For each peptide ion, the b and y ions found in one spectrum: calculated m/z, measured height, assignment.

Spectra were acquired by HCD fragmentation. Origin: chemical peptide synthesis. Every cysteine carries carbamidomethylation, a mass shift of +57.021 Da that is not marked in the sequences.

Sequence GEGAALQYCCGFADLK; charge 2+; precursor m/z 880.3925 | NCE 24
147.113|22 <y1+>
187.071|9 <b2+>
244.093|25 <b3+>
260.197|39 <y2+>
315.130|25 <b4+>
375.224|21 <y3+>
386.167|34 <b5+>
446.261|22 <y4+>
499.251|39 <b6+>
567.241|1 <y9++>
593.329|6 <y5+>
627.310|23 <b7+>
631.271|10 <y10++>
650.351|17 <y6+>
687.813|14 <y11++>
723.331|10 <y12++>
758.850|4 <y13++>
787.361|16 <y14++>
790.373|14 <b8+>
810.381|23 <y7+>
851.882|1 <y15++>
950.404|5 <b9+>
970.412|56 <y8+>
1110.434|3 <b10+>
1133.475|100 <y9+>
1167.456|2 <b11+>
1261.534|74 <y10+>
1314.524|5 <b12+>
1374.618|44 <y11+>
1385.561|3 <b13+>
1445.655|20 <y12+>
1500.588|8 <b14+>
1573.714|2 <y14+>

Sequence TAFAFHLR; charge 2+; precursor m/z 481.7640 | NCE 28
173.092|48 <b2+>
175.119|10 <y1+>
286.669|9 <y4++>
288.203|10 <y2+>
320.160|20 <b3+>
322.187|12 <y5++>
391.198|5 <b4+>
395.722|67 <y6++>
425.262|29 <y3+>
431.240|15 <y7++>
572.330|61 <y4+>
643.367|79 <y5+>
675.325|1 <b6+>
790.436|100 <y6+>
861.473|9 <y7+>

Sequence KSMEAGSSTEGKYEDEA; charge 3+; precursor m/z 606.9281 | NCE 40
216.134|33 <b2+>
219.098|10 <y2+>
274.131|14 <b5++>
302.642|14 <b6++>
334.124|14 <y3+>
346.158|5 <b7++>
347.175|38 <b3+>
440.197|14 <b9++>
463.167|5 <y4+>
476.217|95 <b4+>
533.229|10 <b11++>
547.254|100 <b5+>
604.276|95 <b6+>
626.230|14 <y5+>
678.809|10 <b13++>
691.308|81 <b7+>
743.330|24 <b14++>
754.325|14 <y6+>
778.340|33 <b8+>
800.843|14 <b15++>
811.347|62 <y7+>
879.388|24 <b9+>
940.389|19 <y8+>
1008.430|29 <b10+>
1041.437|5 <y9+>
1065.452|24 <b11+>
1193.547|10 <b12+>

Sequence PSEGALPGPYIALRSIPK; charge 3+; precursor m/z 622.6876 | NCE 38
147.113|20 <y1+>
185.092|29 <b2+>
244.166|100 <y2+>
314.135|12 <b3+>
357.250|1 <y3+>
371.156|12 <b4+>
442.193|31 <b5+>
444.282|5 <y4+>
530.829|1 <y9++>
555.277|20 <b6+>
579.356|17 <y10++>
600.383|8 <y5+>
607.866|11 <y11++>
652.330|1 <b7+>
656.393|37 <y12++>
709.352|18 <b8+>
712.935|4 <y13++>
713.467|16 <y6+>
784.504|48 <y7+>
897.588|30 <y8+>
969.468|3 <b10+>
1060.651|16 <y9+>
1157.704|13 <y10+>
1214.726|23 <y11+>
1311.778|54 <y12+>
1424.862|1 <y13+>